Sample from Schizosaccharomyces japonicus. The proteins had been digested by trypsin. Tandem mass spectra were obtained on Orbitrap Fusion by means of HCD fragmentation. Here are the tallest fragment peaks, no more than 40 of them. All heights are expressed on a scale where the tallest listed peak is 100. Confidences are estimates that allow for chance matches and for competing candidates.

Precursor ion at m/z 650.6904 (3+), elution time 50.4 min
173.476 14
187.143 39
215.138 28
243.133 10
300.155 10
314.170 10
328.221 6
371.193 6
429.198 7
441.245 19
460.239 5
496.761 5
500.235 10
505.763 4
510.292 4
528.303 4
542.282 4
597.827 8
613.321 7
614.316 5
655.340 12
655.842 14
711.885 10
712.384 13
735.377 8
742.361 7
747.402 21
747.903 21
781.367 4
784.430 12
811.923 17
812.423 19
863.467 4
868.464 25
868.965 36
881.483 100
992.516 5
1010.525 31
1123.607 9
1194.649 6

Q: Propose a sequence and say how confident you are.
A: TLLEAIDAIEPPARPTDK, 99%

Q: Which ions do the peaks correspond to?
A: 460.239 = y4, 784.430 = y7, 881.483 = y8, 441.245 = y8 2+, 1010.525 = y9, 505.763 = y9 2+, 1123.607 = y10, 1194.649 = y11, 597.827 = y11 2+, 655.340 = y12 2+, 711.885 = y13 2+, 747.402 = y14 2+, 811.923 = y15 2+, 868.464 = y16 2+, 215.138 = b2, 328.221 = b3, 528.303 = b5, 863.467 = y8-H2O, 992.516 = y9-H2O, 496.761 = y9-H2O 2+, 510.292 = b5-H2O, 187.143 = a2, 243.133 = internal-LE, 300.155 = internal-AID, 314.170 = internal-LEA, 371.193 = internal-AIDA, 429.198 = internal-EAID, 655.842 = y12 2+ 13C, 712.384 = y13 2+ 13C, 747.903 = y14 2+ 13C, 812.423 = y15 2+ 13C, 868.965 = y16 2+ 13C